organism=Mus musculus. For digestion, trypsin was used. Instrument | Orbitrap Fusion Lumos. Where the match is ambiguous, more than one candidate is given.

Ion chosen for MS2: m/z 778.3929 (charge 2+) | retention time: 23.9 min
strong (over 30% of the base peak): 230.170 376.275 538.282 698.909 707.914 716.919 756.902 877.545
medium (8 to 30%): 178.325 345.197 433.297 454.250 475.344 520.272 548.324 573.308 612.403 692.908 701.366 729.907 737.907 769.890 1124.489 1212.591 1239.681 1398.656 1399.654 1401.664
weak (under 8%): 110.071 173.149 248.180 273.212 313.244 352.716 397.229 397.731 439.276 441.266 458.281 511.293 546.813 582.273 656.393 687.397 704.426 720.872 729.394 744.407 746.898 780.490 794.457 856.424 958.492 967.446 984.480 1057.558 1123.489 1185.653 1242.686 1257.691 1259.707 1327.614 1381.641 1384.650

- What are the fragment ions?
  m/z 376.275: y1 +K(+229.16)
m/z 433.297: y2 +G
m/z 548.324: y3 +D
m/z 704.426: y4 +R
m/z 352.716: y4^2
m/z 345.197: b1 +(+229.16)-D
m/z 458.281: b2 +L
m/z 573.308: b3 +D
m/z 701.366: b4 +Q
m/z 1123.489: b7 +C(+47.98)RD
m/z 687.397: y4-17
m/z 230.170: intact tag
m/z 1124.489: b7 iso1

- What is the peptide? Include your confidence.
  (+229.16)-DLDQC(+47.98)RDGK(+229.16)
Conf.: probable

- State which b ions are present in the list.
  b1, b2, b3, b4 and b7.

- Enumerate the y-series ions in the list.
  y1, y2, y3 and y4.

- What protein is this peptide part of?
  Protein S100-A10 (S100a10, P08207), residues 58 to 66.